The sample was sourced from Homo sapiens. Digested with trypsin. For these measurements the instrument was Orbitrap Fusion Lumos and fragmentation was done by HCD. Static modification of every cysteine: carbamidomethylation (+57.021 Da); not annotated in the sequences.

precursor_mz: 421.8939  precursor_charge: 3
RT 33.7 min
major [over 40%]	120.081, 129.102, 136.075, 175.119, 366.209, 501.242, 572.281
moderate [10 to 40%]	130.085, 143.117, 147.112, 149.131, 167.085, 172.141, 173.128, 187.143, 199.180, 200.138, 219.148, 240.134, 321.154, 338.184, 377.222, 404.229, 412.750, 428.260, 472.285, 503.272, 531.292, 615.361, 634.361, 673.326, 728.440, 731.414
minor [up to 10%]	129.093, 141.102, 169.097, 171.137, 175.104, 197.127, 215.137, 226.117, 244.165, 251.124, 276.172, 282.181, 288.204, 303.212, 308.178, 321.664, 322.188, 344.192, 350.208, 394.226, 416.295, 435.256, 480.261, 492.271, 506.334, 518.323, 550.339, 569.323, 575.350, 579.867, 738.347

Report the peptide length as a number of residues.
The peptide is 10 residues long.

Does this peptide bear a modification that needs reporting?
None.

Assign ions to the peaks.
175.12 = y1 +R | 338.18 = y2 +Y | 501.24 = y3 +Y | 251.12 = y3++ | 572.28 = y4 +A | 673.33 = y5 +T | 276.17 = b2 +FK | 377.22 = b3 +T | 321.15 = y2-NH3 | 472.29 = b4-H2O | 120.08 = Imm-F | 136.08 = Imm-Y

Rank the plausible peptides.
FKTITTAYYR
Confidence: 0.99

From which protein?
Ras-related protein Rab-13 (RAB13, P51153), residues 70 to 79.

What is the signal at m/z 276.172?
The signal at m/z 276.172 corresponds to b2, namely the first 2 residues (FK), charge 1+.

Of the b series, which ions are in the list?
b2 and b3.

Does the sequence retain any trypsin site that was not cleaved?
1 left uncut: after K2.